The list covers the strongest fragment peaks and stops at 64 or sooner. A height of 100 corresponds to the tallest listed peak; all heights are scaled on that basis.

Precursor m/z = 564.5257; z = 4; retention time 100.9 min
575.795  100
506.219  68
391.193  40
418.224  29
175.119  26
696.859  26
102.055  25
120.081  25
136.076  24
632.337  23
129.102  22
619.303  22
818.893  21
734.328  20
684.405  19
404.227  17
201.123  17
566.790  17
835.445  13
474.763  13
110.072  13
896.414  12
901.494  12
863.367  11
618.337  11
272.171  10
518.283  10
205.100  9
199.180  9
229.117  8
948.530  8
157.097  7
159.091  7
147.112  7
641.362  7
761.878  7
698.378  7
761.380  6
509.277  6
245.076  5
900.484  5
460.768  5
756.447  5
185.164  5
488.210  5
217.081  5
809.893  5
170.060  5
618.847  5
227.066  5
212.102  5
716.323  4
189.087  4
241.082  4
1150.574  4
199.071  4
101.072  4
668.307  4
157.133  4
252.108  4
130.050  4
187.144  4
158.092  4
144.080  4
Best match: IRELEGHISDLQ[Deamidated]EDLDSER
Probability correct: 0.99
PTMs: deamidation on Q12; Protein's organism: Mus musculus
Matched peaks:
575.795  100 (b_10++)
506.219  68 (y_4+)
391.193  40 (y_3+)
418.224  29 (b_7++)
175.119  26 (y_1+)
696.859  26 (b_12++)
102.055  25 (immonium E)
120.081  25 (?)
136.076  24 (?)
632.337  23 (b_11++)
129.102  22 (?)
619.303  22 (y_5+)
818.893  21 (b_14++)
734.328  20 (y_6+)
684.405  19 (?)
404.227  17 (?)
201.123  17 (int IS)
566.790  17 (b_10-H2O++)
835.445  13 (b_7+)
474.763  13 (b_8++)
110.072  13 (immonium H)
896.414  12 (?)
901.494  12 (?)
863.367  11 (y_7+)
618.337  11 (?)
272.171  10 (?)
518.283  10 (b_9++)
205.100  9 (?)
199.180  9 (?)
229.117  8 (int DL)
948.530  8 (b_8+)
157.097  7 (?)
159.091  7 (?)
147.112  7 (?)
641.362  7 (b_5+)
761.878  7 (b_13++ iso1)
698.378  7 (b_6+)
761.380  6 (b_13++)
509.277  6 (b_9-H2O++)
245.076  5 (int ED)
900.484  5 (?)
460.768  5 (?)
756.447  5 (?)
185.164  5 (?)
488.210  5 (y_4-H2O+)
217.081  5 (int SE)
809.893  5 (b_14-H2O++)
170.060  5 (?)
618.847  5 (?)
227.066  5 (int ED-H2O)
212.102  5 (?)
716.323  4 (y_6-H2O+)
189.087  4 (int SE-CO)
241.082  4 (?)
1150.574  4 (b_10+)
199.071  4 (int SE-H2O)
101.072  4 (?)
668.307  4 (?)
157.133  4 (?)
252.108  4 (?)
130.050  4 (?)
187.144  4 (?)
158.092  4 (y_1-NH3+)
144.080  4 (?)

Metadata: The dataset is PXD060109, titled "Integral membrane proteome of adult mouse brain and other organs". Organism of origin: Mus musculus. Sample conditions: genotype: wild type; material: bladder; extract: integral membrane fraction (carbonate-extracted); time: adult. Peptides were produced with trypsin as the protease.